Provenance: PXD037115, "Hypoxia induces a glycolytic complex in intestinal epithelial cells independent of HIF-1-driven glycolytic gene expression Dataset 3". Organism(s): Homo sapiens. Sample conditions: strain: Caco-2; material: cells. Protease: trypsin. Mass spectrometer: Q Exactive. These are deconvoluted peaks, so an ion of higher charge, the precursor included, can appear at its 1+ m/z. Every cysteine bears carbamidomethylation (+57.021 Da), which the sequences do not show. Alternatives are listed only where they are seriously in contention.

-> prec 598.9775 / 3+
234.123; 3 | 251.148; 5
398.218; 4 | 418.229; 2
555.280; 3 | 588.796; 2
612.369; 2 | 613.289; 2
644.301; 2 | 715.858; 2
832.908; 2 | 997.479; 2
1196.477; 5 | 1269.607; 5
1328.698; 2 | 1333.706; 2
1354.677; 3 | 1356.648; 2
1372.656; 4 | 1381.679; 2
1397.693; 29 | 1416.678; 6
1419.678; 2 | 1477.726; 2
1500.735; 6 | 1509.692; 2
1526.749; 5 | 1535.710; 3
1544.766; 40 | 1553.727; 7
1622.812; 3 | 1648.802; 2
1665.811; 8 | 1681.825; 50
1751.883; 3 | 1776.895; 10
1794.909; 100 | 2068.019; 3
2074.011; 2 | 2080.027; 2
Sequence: unidentified
Precursor neutral mass: 1793.911 Da